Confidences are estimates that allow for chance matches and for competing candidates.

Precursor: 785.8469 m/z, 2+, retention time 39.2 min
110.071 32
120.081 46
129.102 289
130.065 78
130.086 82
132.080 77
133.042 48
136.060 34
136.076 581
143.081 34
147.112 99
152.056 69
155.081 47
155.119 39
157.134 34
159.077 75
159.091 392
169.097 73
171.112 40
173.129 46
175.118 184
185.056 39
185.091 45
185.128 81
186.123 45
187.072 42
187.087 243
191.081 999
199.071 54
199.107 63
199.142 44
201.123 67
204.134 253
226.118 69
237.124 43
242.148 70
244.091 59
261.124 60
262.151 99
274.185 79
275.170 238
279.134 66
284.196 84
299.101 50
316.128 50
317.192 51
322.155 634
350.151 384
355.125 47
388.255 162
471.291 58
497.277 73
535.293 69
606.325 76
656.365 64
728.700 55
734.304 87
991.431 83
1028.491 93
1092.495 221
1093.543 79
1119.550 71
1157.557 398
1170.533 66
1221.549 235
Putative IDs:
- YWEDQENAM[Oxidation]LAGK	high
Formula: C68H99N17O24S | Calculated monoisotopic mass: 1569.6770 Da | Error: +1.5 ppm | From protein: Alpha/beta hydrolase (PANT1444_LOCUS3322, A0A7S0E5S1) | Order taken from the database: Y1-W2, D4-N7
Fragment matches:
322.155  a2
136.076  Imm-Y
159.091  Imm-W
350.151  b2
129.102  y1-H2O
204.134  y2
275.170  y3
1221.549  y11
1092.495  y10
388.255  y4
147.112  y1
130.086  y1-NH3
185.128  LA internal
606.325  y6
242.148  LAG internal
535.293  y5
261.124  M[Oxidation]L internal
244.091  DQ internal
471.291  y5-CH4SO
316.128  WE internal
186.123  y2-H2O
157.134  LA-CO internal

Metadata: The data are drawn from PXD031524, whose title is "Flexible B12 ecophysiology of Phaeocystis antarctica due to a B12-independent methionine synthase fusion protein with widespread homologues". Sample organism: Phaeocystis antarctica. Tryptic digests of culture proteins; trap and C18 reverse-phase nano-LC (140 min gradient) on a Q Exactive Orbitrap, data-dependent top-10 MS2, label-free. The proteins had been digested by trypsin. Tandem mass spectra were obtained on Q Exactive.